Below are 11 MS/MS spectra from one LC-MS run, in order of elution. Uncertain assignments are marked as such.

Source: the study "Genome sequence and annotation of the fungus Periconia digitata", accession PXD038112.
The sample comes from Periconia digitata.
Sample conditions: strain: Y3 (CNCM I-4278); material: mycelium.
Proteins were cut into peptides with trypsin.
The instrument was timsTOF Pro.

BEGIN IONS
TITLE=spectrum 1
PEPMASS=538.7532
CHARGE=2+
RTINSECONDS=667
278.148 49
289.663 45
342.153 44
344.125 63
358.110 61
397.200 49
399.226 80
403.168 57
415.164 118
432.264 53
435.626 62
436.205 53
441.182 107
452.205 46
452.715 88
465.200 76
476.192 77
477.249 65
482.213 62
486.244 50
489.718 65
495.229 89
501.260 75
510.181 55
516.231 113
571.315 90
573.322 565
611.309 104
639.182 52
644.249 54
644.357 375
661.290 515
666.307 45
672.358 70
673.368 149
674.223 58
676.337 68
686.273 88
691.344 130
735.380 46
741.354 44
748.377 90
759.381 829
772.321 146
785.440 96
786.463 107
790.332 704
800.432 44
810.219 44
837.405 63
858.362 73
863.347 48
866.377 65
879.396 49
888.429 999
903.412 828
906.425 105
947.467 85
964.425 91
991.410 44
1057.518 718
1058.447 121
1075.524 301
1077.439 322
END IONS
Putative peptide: TALEC(cam)APDAK as its M+1 isotope
Assignment confidence: 0.99
Modified residues: carbamidomethylation on C5; Source protein: Uncharacterized protein (PDIGIT_LOCUS7293, A0A9W4XVA2); Species: Periconia digitata
Annotation:
397.20  b4-H2O
452.21  y8(2+)
501.26  y5
661.29  y6
772.32  y7-H2O
790.33  y7
858.36  b8
903.41  y8

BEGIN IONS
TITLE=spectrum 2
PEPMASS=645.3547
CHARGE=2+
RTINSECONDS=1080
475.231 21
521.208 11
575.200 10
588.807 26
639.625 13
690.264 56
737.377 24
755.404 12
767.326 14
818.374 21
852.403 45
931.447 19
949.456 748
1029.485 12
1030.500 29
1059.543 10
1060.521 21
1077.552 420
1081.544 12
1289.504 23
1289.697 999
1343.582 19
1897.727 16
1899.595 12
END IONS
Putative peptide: IVKPDNSFELK
Assignment confidence: 0.99
Modified residues: none; Source protein: Calnexin (PDIGIT_LOCUS5204, A0A9W4U9Y6); Species: Periconia digitata
Annotation:
475.23  y8(2+)
588.81  y10(2+)
690.26  int PDNSFE
737.38  y6
852.40  y7
931.45  y8-H2O
949.46  y8
1059.54  y9-H2O
1060.52  y9-NH3
1077.55  y9
1289.70  parent

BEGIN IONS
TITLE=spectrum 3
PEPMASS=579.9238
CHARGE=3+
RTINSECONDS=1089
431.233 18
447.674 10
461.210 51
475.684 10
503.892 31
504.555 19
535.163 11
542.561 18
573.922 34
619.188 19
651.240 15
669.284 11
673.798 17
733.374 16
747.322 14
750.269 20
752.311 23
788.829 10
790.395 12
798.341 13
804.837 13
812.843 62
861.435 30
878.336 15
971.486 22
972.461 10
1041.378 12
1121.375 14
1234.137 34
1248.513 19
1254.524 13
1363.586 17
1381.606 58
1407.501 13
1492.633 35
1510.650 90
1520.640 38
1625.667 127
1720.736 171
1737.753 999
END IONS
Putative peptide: LDEPQLQAGGGSAAATAK plus an iron(III) ion in place of three protons (+52.911 Da), site not determined
Assignment confidence: 0.40
Annotation:
431.23  y11(2+)
573.92  parent-H2O(3+)
733.37  y9
790.40  y10
812.84  y17(2+)
861.44  y11
971.49  y12-H2O
972.46  y12-NH3
1492.63  y16-NH3
1520.64  b16
1737.75  parent

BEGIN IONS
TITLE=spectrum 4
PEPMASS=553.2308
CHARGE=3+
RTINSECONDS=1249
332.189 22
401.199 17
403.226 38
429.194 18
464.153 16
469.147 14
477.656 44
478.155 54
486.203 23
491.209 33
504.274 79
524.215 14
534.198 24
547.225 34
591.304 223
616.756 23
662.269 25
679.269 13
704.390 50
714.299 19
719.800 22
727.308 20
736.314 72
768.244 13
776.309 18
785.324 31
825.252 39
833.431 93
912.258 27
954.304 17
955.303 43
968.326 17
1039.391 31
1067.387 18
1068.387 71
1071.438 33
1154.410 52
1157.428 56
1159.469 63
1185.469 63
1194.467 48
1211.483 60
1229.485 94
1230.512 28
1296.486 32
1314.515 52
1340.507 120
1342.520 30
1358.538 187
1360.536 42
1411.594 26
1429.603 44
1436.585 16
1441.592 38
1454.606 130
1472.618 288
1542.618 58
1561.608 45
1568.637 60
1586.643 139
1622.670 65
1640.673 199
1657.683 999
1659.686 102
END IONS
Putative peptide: no peptide assigned

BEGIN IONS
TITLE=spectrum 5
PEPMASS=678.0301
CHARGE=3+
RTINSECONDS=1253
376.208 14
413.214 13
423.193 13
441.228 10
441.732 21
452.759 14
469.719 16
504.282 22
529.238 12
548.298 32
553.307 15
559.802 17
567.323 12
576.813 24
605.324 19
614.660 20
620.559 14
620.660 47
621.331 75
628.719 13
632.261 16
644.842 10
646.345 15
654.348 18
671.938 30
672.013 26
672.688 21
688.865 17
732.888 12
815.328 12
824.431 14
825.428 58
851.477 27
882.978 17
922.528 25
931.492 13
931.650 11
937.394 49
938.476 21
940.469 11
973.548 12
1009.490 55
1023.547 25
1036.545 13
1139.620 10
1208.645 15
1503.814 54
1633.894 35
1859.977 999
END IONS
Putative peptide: ATPMQKPGLVAGGPGTPPPMK
Assignment confidence: 0.65
Annotation:
441.23  y9(2+)
529.24  b5
620.66  y19(3+)
644.84  b14-NH3(2+)
654.35  y20(3+)
672.01  parent-H2O(3+)
824.43  y8
938.48  y10
1009.49  y11
1023.55  b10
1208.65  b13
1503.81  y16
1859.98  y19

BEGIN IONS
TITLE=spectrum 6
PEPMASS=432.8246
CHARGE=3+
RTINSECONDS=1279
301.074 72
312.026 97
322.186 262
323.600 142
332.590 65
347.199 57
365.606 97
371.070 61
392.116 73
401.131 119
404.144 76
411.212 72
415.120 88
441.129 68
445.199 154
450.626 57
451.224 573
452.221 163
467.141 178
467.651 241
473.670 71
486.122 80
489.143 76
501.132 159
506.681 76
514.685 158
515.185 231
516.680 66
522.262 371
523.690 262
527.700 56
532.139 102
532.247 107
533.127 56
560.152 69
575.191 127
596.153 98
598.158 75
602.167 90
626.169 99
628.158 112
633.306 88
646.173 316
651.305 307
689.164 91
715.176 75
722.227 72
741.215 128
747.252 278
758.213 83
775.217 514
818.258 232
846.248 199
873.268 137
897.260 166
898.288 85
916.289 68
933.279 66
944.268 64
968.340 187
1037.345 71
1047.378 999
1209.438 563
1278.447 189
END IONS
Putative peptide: SYIDNEAEFR with an iron(III) ion in place of three protons (+52.911 Da); the site is not settled
Assignment confidence: 0.90
Source protein: Transaldolase (PDIGIT_LOCUS14027, A0A9W4UTG1); Species: Periconia digitata
Annotation:
322.19  y2
451.22  y3
467.14  y7(2+)
514.69  y8-H2O(2+)
515.19  y8-NH3(2+)
522.26  y4
523.69  y8(2+)
628.16  b5-H2O
633.31  y5-H2O
646.17  b5
651.31  y5
775.22  b6
846.25  b7
933.28  y7
1209.44  y9

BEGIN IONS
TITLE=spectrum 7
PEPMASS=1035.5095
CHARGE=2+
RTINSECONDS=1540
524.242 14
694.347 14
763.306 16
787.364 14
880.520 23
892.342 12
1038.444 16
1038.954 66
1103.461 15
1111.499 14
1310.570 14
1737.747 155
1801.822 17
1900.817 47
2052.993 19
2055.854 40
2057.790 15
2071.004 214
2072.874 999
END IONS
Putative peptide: AVVGVGAAAALSSDNPGGSEGQR
Assignment confidence: 0.60
Annotation:
787.36  y8
880.52  b11
1103.46  y11

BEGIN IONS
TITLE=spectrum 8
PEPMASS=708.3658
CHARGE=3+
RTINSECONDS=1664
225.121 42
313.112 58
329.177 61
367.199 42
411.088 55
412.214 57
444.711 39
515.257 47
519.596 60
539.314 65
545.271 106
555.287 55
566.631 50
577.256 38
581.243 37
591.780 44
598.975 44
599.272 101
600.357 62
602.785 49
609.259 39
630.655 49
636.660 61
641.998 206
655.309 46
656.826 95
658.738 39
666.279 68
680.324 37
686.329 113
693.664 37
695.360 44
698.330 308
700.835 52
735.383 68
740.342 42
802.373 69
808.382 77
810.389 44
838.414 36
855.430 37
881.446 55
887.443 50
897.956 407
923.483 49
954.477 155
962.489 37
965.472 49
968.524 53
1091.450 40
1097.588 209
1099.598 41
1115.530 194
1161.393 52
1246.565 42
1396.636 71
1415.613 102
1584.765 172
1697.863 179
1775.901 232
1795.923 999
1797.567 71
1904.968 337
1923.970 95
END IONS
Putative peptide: SLQPLDGTDVPLNSSTHTLK
Assignment confidence: 0.90
Modified residues: none; Source protein: Coatomer subunit gamma (PDIGIT_LOCUS10839, A0A9W4ULW2); Species: Periconia digitata
Annotation:
329.18  b3
412.21  int PLNS
539.31  b5
598.98  y17(3+)
735.38  y14(2+)
887.44  y8
897.96  y17(2+)
1097.59  y10
1584.77  y15
1697.86  y16
1904.97  y18-H2O

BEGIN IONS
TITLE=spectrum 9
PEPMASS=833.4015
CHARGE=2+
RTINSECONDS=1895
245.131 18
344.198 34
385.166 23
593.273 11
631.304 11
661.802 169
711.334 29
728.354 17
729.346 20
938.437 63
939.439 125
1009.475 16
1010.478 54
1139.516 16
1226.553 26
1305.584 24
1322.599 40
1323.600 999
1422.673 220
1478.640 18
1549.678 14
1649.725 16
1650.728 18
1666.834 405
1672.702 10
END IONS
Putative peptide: MIVPSEAPTFSEAMR
Assignment confidence: 0.90
Modified residues: none; Source protein: Enolase (PDIGIT_LOCUS14994, A0A9W4XRQ3); Species: Periconia digitata
Annotation:
245.13  b2
344.20  b3
593.27  y5
661.80  y12(2+)
711.33  y13(2+)
728.35  b7
938.44  y8
1009.48  y9
1305.58  y12-NH3
1322.60  y12

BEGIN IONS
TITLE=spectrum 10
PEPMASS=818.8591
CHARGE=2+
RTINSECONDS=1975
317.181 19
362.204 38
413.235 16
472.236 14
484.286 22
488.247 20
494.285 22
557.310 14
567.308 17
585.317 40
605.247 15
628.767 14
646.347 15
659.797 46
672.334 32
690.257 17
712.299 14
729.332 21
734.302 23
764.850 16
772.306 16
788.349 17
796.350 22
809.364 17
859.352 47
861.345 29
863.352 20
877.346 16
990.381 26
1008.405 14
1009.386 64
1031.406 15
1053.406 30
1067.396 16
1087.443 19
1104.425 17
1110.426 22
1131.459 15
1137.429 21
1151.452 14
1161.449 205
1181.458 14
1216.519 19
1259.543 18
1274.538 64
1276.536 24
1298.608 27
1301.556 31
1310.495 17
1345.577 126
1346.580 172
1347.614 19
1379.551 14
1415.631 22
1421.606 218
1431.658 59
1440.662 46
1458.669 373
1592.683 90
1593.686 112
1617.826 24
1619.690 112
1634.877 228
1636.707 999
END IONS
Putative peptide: TLFIGNMSYEMSDK as its M+1 isotope
Assignment confidence: 0.90
Modified residues: none; Source protein: RRM domain-containing protein (PDIGIT_LOCUS1746, A0A9W4U3T0); Species: Periconia digitata
Annotation:
362.20  b3
628.77  y11-H2O(2+)
646.35  b6
772.31  y6
809.36  parent-H2O(2+)
859.35  y7
990.38  y8
1104.43  y9
1161.45  y10
1274.54  y11
1421.61  y12

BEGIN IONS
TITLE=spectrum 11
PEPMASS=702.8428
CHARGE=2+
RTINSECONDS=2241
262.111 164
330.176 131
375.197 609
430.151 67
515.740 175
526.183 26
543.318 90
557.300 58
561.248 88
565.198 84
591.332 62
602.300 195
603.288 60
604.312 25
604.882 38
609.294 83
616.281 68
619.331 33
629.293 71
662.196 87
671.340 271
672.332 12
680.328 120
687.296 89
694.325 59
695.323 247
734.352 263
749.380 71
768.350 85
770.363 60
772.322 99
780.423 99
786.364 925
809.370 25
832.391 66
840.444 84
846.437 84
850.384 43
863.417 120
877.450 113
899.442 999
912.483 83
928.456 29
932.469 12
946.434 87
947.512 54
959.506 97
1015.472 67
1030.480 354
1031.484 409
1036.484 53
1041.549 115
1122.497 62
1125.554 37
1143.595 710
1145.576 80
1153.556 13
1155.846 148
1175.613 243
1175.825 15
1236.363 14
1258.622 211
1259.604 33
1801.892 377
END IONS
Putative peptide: FNIMLDDVSLTH
Assignment confidence: 0.70
Annotation:
375.20  b3
515.74  y9(2+)
591.33  a5
602.30  b5-NH3
619.33  b5
671.34  y6
694.33  parent-NH3(2+)
734.35  b6
768.35  y7-H2O
786.36  y7
899.44  y8
1030.48  y9
1031.48  y9 isotope
1125.55  y10-H2O